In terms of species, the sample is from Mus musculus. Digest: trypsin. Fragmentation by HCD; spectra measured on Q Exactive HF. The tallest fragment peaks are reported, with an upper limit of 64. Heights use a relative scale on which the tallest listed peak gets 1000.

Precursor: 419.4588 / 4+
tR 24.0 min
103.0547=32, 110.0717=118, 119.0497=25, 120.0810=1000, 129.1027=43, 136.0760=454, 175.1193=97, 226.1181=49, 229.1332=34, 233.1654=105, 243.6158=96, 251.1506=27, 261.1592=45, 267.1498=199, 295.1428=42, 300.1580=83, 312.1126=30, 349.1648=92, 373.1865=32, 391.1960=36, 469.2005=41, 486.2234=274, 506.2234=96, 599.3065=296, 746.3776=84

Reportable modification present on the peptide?
Yes, the following: propionamide on C11.

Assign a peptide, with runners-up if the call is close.
DKFDYLFFIHC(pam)R - 0.90

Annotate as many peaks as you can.
imm H = 110.07, imm F = 120.08, imm Y = 136.08, y1 = 175.12, b2-H2O = 226.12, internal LF-CO = 233.17, y3++ = 243.62, internal IH = 251.15, internal LF = 261.16, internal FF-CO = 267.15, internal FF = 295.14, y4++ = 300.16, internal HC(pam) = 312.11, y2 = 349.16, b3-H2O = 373.19, b3 = 391.20, y3-NH3 = 469.20, y3 = 486.22, b4 = 506.22, y4 = 599.31, y5 = 746.38

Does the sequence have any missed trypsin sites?
Missed sites: 1, after K2.

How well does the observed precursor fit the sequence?
Taking 419.4579 as the calculated m/z, the error equals +2.2 ppm.

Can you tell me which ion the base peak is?
m/z 120.0810: imm F, the immonium ion of phenylalanine.